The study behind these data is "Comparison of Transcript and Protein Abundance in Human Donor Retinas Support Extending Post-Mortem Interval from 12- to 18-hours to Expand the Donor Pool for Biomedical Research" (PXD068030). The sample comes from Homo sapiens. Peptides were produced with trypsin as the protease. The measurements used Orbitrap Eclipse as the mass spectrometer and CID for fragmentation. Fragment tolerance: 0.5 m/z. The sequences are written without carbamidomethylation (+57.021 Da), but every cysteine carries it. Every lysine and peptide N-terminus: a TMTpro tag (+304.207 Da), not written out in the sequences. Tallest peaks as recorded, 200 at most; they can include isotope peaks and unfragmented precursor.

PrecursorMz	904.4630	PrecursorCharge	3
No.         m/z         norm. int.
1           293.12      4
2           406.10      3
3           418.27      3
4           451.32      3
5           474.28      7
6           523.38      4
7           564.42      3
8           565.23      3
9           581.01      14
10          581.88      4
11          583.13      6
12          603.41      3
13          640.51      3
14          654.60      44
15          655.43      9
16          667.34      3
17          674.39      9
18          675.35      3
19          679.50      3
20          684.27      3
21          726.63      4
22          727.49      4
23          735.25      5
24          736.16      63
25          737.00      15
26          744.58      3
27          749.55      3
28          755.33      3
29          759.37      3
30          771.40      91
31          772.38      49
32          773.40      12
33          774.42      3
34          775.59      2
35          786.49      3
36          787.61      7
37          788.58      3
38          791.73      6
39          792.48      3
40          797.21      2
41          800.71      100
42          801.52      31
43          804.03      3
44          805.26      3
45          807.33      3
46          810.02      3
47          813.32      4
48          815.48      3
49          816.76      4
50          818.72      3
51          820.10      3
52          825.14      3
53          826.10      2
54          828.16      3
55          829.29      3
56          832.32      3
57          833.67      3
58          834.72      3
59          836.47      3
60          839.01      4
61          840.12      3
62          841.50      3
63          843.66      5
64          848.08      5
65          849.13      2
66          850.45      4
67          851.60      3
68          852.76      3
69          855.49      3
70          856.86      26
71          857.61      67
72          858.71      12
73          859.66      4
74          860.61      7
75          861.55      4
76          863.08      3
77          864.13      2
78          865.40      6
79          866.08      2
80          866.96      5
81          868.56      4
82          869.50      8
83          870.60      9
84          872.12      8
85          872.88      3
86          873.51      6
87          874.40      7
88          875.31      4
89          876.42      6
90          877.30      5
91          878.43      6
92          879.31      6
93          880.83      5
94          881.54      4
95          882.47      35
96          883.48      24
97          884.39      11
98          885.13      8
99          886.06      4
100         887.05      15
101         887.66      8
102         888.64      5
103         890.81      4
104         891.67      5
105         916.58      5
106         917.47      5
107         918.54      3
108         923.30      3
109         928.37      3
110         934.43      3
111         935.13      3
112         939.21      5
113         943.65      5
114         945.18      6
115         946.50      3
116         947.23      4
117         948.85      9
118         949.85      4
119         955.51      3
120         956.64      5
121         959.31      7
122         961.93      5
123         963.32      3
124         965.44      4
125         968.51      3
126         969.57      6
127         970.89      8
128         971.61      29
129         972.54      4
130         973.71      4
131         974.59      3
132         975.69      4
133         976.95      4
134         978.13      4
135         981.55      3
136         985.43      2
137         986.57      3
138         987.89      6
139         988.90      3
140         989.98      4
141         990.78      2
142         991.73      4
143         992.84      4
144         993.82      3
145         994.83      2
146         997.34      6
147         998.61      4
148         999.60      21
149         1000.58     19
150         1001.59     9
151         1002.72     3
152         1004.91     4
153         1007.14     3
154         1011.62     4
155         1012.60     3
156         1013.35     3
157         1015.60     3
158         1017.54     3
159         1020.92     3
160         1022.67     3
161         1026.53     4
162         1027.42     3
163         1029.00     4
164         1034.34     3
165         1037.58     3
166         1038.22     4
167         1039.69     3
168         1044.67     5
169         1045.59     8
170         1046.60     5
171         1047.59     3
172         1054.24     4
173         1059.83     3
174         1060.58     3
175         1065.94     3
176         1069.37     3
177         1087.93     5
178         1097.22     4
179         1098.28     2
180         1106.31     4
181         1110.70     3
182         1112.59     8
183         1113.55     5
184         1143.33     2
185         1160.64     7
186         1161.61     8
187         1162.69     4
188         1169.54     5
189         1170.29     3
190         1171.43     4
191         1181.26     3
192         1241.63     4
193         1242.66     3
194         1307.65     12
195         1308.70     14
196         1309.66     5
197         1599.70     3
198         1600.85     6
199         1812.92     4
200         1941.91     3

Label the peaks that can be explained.
474.28  y4
771.40  y7
999.60  y9
1112.59  y10
1241.63  y11
418.27  b1
916.58  b5
1045.59  b6
1160.64  b7
581.01  b7++
1307.65  b8
654.60  b8++
736.16  b9++
1599.70  b10
800.71  b10++
856.86  b11++
970.89  b13++
882.47  y8-H2O
674.39  y6 or b3
772.38  y7 isotope
883.48  y8-H2O isotope
1046.60  b6 isotope
1113.55  y10 isotope
1242.66  y11 isotope

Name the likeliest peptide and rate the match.
LQQLEEDFYELVEPAEVAER
Certainty: 0.99

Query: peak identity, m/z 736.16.
The peak at m/z 736.16 is the ion b9++, which here means the first 9 residues (LQQLEEDFY), charge 2+.